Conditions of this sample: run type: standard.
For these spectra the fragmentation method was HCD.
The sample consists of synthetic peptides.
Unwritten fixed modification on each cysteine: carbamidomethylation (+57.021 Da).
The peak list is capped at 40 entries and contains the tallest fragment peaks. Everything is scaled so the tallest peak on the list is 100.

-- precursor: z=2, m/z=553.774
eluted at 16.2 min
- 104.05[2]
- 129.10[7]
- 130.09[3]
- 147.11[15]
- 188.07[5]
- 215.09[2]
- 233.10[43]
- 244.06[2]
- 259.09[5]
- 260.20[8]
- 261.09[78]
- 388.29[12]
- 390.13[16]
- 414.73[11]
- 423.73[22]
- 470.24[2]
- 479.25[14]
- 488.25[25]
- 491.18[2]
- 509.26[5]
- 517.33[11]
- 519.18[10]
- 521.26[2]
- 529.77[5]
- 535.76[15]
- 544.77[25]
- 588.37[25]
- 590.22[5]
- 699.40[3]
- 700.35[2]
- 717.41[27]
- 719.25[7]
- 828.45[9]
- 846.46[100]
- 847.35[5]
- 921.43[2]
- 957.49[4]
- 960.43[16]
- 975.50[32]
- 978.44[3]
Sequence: MEEEAEKLK, almost certain, 99%
Modified residues: none
Chemical formula: C46H79N11O18S
Calculated monoisotopic mass: 1105.5325 Da
Observed mass: 1105.533 Da
Residues whose order the peaks leave open: none
Assignments: {"147.11": "y_1", "260.20": "y_2", "388.29": "y_3", "517.33": "y_4", "588.37": "y_5", "717.41": "y_6", "846.46": "y_7", "423.73": "y_7^2", "975.50": "y_8", "488.25": "y_8^2", "261.09": "b_2", "390.13": "b_3", "519.18": "b_4", "590.22": "b_5", "719.25": "b_6", "847.35": "b_7", "960.43": "b_8", "129.10": "y_1-H2O", "130.09": "y_1-NH3", "699.40": "y_6-H2O", "828.45": "y_7-H2O", "414.73": "y_7-H2O^2", "957.49": "y_8-H2O", "479.25": "y_8-H2O^2", "233.10": "a_2", "491.18": "a_4", "544.77": "p-H2O^2", "259.09": "int EE", "104.05": "imm M"}